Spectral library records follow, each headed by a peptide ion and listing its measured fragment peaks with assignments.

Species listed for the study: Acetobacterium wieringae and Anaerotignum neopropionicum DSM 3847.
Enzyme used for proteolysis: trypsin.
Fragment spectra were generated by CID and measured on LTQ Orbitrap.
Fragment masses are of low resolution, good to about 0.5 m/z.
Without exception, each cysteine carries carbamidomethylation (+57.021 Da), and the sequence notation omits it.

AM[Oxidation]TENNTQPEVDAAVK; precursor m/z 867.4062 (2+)
317.23 [2]
388.29 [3] "y4"
431.29 [2]
441.42 [1]
449.31 [2]
503.30 [9] "y5"
516.24 [2]
534.30 [2]
535.32 [2]
545.14 [2]
552.25 [10]
553.35 [3]
563.19 [2]
564.32 [2]
570.21 [6]
571.34 [1]
588.34 [6]
589.08 [1]
602.36 [3] "y6"
651.58 [1]
659.07 [2]
660.23 [3] "b6-NH3"
670.17 [2]
677.32 [4] "b6"
688.61 [1]
725.55 [1]
731.56 [2]
736.01 [2]
740.69 [2]
742.42 [2]
743.28 [4]
744.53 [3]
749.40 [5]
750.05 [4]
758.43 [10] "y14²⁺"
760.23 [6] "b7-H2O"
761.30 [9] "b7-NH3"
778.34 [2] "b7"
785.34 [2]
794.32 [2]
801.11 [1]
806.43 [1]
807.34 [1]
808.39 [1]
810.33 [3] "y8-H2O"
818.18 [2]
824.39 [2]
825.42 [2]
826.42 [6]
827.78 [11]
828.50 [100] "y8"
829.47 [2] "y8+i"
830.32 [2]
832.07 [2]
835.25 [12]
836.31 [3]
841.65 [3]
842.47 [2]
848.49 [3]
849.48 [16]
850.18 [20]
853.11 [2]
854.33 [2]
858.35 [12] "prec-H2O²⁺"
870.44 [2]
871.37 [4]
872.20 [3]
888.30 [17] "b8-H2O"
889.32 [31] "b8-NH3"
906.20 [15] "b8"
938.58 [2]
939.45 [4] "y9-NH3"
956.44 [14] "y9"
1057.45 [13] "y10"
1115.32 [1]
1132.35 [1]
1153.69 [1]
1154.38 [1]
1171.59 [9] "y11"
1196.18 [1]
1213.45 [4] "b11-H2O"
1214.40 [3]
1231.44 [5] "b11"
1267.69 [2]
1268.46 [2] "y12-NH3"
1285.46 [13] "y12"
1328.19 [2]
1346.35 [4] "b12"
1399.44 [1]
1400.53 [1]
1414.50 [3] "y13"
1417.40 [2] "b13"
1453.03 [1]
1470.50 [2] "b14-H2O"
1471.47 [2]
1488.35 [5] "b14"
1515.56 [5] "y14"
1569.45 [3] "b15-H2O"
1570.53 [3] "b15-NH3"
1587.50 [8] "b15"
Confidence: 0.99

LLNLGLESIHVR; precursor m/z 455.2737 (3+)
137.95 [4]
143.16 [2]
158.08 [2]
164.10 [2]
175.08 [3] "y1"
175.94 [1]
195.30 [1]
196.92 [2]
198.97 [9]
206.35 [2] "y3²⁺"
210.66 [2]
221.42 [1]
223.02 [2]
224.88 [1]
226.32 [3]
227.12 [7] "b2"
228.08 [2]
241.43 [1]
253.05 [1]
256.18 [2]
259.17 [2]
267.09 [2]
269.64 [3]
278.69 [6]
283.55 [5]
284.35 [9]
286.23 [4]
290.15 [1]
294.61 [2]
301.37 [3]
304.91 [1]
306.23 [5] "y5²⁺"
307.38 [2]
312.71 [2] "b6²⁺"
323.15 [3] "b3-H2O"
324.21 [1]
327.15 [1]
337.10 [2]
339.16 [2]
340.32 [56]
341.26 [16]
342.35 [12]
344.12 [2]
355.38 [3]
365.27 [2]
366.21 [3]
372.74 [5]
373.72 [3]
381.54 [5]
383.63 [3]
390.97 [2]
393.30 [3] "y3-H2O"
398.08 [2]
401.54 [4]
402.72 [3]
409.19 [6]
410.41 [23]
411.32 [2]
412.55 [3]
421.47 [1]
423.51 [3]
427.17 [8] "y7²⁺"
428.29 [12]
433.69 [6]
436.31 [4] "b4-H2O"
437.35 [31] "b4-NH3"
438.38 [2] "b4-NH3+i"
445.88 [1]
446.82 [2]
500.51 [2]
511.05 [3]
512.43 [4] "y9²⁺"
520.31 [4]
524.47 [3] "y4"
560.66 [5]
564.53 [2]
569.50 [100] "y10²⁺"
570.82 [3]
573.23 [2]
579.57 [2]
582.49 [4]
600.28 [9]
611.56 [10] "y5"
612.35 [1]
625.95 [21] "y11²⁺"
631.69 [4]
634.31 [2]
651.24 [1]
736.54 [1]
740.71 [1]
751.32 [4]
778.03 [1]
854.01 [2]
864.56 [3]
910.55 [2]
911.33 [3]
964.25 [1]
1326.56 [2]
Confidence: 0.99

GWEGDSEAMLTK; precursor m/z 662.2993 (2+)
199.08 [5]
216.16 [12] "a2"
226.15 [3] "b2-H2O"
244.07 [42] "b2"
248.14 [9] "y2"
301.30 [3]
361.38 [15] "y3"
373.12 [10] "b3"
395.31 [10]
414.46 [4]
419.19 [3]
428.41 [5]
466.22 [7]
467.41 [3]
492.41 [17] "y4"
527.86 [7]
540.88 [14] "y10²⁺"
545.22 [14] "b5"
557.19 [4]
561.31 [4]
563.34 [13] "y5"
568.84 [6]
569.62 [4]
571.38 [3]
579.37 [5]
580.03 [3]
584.17 [3]
585.57 [7]
588.22 [4]
589.21 [3]
590.62 [7]
602.66 [11]
607.21 [77]
609.58 [5]
614.22 [3] "b6-H2O"
618.41 [11]
619.45 [3]
625.16 [5]
632.27 [7] "b6"
633.80 [3] "y11²⁺"
635.29 [3]
638.48 [3]
640.61 [6]
641.22 [5]
643.61 [13]
644.40 [24]
645.40 [19]
646.56 [4]
647.37 [5]
649.68 [8]
650.63 [3]
652.64 [26]
653.40 [42] "prec-H2O²⁺"
691.55 [3]
692.44 [10] "y6"
738.68 [5]
739.34 [10]
743.17 [5] "b7-H2O"
748.58 [7]
757.48 [5]
761.22 [8] "b7"
765.61 [4]
770.32 [4]
772.61 [4]
779.41 [20] "y7"
796.32 [4]
808.99 [35]
809.72 [13]
814.21 [8] "b8-H2O"
831.00 [3]
832.37 [11] "b8"
838.32 [4]
847.46 [7]
856.07 [4]
868.65 [6]
876.43 [6] "y8-H2O"
877.36 [4]
878.27 [9]
884.04 [3]
892.68 [3]
894.36 [20] "y8"
907.40 [4]
908.62 [5]
909.78 [3]
927.07 [12]
933.52 [5]
945.49 [11]
950.84 [11]
951.48 [100] "y9"
957.88 [3]
963.30 [17] "b9"
971.54 [4]
1010.31 [3]
1058.22 [8]
1062.51 [9] "y10-H2O"
1076.25 [29]
1080.43 [96] "y10"
1081.46 [3] "y10+i"
1159.48 [6] "b11-H2O"
1177.22 [13]
Confidence: 0.99